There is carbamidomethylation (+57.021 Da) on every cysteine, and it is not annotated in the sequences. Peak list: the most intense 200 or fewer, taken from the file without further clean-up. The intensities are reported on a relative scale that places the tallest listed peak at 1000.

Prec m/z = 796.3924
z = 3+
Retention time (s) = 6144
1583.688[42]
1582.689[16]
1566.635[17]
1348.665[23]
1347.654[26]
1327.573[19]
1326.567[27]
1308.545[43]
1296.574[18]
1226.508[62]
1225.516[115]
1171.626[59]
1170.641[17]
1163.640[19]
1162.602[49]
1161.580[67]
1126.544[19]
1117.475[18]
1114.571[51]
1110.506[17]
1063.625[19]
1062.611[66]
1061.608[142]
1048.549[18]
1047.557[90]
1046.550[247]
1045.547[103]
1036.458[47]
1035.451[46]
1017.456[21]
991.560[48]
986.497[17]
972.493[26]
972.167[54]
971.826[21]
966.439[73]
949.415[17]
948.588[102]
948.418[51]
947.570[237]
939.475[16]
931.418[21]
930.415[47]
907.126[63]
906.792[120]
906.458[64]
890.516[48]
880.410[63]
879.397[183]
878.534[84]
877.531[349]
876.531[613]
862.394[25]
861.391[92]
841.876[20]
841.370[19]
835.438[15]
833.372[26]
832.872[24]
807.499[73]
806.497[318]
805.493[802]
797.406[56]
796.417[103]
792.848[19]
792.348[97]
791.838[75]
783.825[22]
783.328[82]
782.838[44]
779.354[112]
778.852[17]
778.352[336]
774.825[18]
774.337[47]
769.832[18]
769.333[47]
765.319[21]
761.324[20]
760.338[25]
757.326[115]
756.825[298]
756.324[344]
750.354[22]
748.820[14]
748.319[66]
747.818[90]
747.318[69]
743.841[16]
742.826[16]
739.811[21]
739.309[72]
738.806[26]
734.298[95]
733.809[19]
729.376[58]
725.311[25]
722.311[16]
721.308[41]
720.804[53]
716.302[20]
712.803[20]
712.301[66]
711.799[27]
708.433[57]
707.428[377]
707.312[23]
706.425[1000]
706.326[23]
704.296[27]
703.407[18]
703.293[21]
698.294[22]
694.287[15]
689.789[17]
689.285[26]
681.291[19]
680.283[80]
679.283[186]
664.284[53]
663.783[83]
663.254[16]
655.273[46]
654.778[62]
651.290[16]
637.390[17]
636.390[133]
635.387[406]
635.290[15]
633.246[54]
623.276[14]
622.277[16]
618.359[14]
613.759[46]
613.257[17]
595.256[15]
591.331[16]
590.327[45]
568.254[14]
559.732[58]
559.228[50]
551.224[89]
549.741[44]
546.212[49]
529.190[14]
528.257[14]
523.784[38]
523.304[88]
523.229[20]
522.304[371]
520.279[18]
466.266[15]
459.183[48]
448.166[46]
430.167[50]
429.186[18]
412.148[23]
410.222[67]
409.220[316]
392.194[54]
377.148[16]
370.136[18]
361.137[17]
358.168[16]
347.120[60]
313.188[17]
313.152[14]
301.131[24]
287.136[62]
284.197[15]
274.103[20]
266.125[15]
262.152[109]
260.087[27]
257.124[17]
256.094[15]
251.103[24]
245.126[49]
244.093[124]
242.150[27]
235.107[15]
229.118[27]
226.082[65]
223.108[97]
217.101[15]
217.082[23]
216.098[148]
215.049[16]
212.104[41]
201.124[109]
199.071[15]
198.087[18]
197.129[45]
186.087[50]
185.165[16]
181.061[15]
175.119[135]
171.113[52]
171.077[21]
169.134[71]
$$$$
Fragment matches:
- 175.119: y1 +R
- 262.152: y2 +S
- 409.220: y3 +F
- 522.304: y4 +L
- 635.387: y5 +L
- 706.425: y6 +A
- 805.493: y7 +V
- 876.531: y8 +A
- 947.570: y9 +A
- 1061.608: y10 +N
- 251.103: b2 +SY
- 551.224: b4 +YH
- 679.283: b5 +Q
- 778.352: b6 +V
- 879.397: b7 +T
- 966.439: b8 +S
- 1225.516: b11 +SGD
- 613.257: b11^2+
- 1326.567: b12 +T
- 663.783: b12^2+
- 720.804: b13^2+ +N
- 756.324: b14^2+ +A
- 1582.689: b15 +A
- 791.838: b15^2+
- 841.370: b16^2+ +V
- 245.126: y2-NH3
- 392.194: y3-NH3
- 618.359: y5-NH3
- 760.338: b6-H2O
- 761.324: b6-NH3
- 861.391: b7-H2O
- 948.418: b8-H2O
- 1035.451: b9-H2O
- 1308.545: b12-H2O
- 654.778: b12-H2O^2+
- 711.799: b13-H2O^2+
- 747.318: b14-H2O^2+
- 747.818: b14-NH3^2+
- 782.838: b15-H2O^2+
- 783.328: b15-NH3^2+
- 223.108: a2
- 523.229: a4
- 651.290: a5
- 750.354: a6
- 171.113: int(AV)
- 186.087: int(NA)
- 198.087: int(TN-H2O)
- 199.071: int(DT-H2O)
- 201.124: int(VT)
- 216.098: int(TN)
- 217.082: int(DT)
- 235.107: int(FS)
- 242.150: int(AAV)
- 256.094: int(GDT-H2O)
- 257.124: int(NAA)
- 260.087: int(SGD)
- 266.125: int(HQ)
- 274.103: int(GDT)
- 284.197: int(VAL)
- 287.136: int(TNA)
- 301.131: int(YH)
- 313.188: int(AAVA)
- 347.120: int(SSGD)
- 361.137: int(SGDT)
- 429.186: int(YHQ)
- 528.257: int(YHQV)
- 217.101: int(TN) M+1
- 410.222: y3 M+1
- 523.304: y4 M+1
- 636.390: y5 M+1
- 637.390: y5 M+2
- 664.284: b12^2+ M+1
- 680.283: b5 M+1
- 681.291: b5 M+2
- 707.428: y6 M+1
- 708.433: y6 M+2
- 721.308: b13^2+ M+1
- 748.319: b14-NH3^2+ M+1
- 748.820: b14-NH3^2+ M+2
- 756.825: b14^2+ M+1
- 757.326: b14^2+ M+2
- 779.354: b6 M+1
- 783.825: b15-NH3^2+ M+1
- 806.497: y7 M+1
- 807.499: y7 M+2
- 841.876: b16^2+ M+1
- 862.394: b7-H2O M+1
- 877.531: y8 M+1
- 878.534: y8 M+2
- 949.415: b8-H2O M+1
- 1036.458: b9-H2O M+1
- 1062.611: y10 M+1
- 1327.573: b12 M+1
Plausible peptides:
* SYYHQVTSSGDTNAAVALLFSR [99%]
Calculated monoisotopic mass: 2386.1553 Da
Error: +0.0 ppm
Explained intensity: 71%
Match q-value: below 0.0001
Protein match: JmjC domain-containing protein (NEMVEDRAFT_v1g172835, A7SPF6)
Location: 256-277
Organism: Nematostella vectensis
Observed mass: 2386.155 Da
Residues the ladder does not order: S1-Y2, Y3-H4, S9-D11

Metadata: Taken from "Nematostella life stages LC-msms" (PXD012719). The sample was prepared from Nematostella vectensis. The proteins had been digested by trypsin. Recorded with HCD fragmentation (instrument: Q Exactive).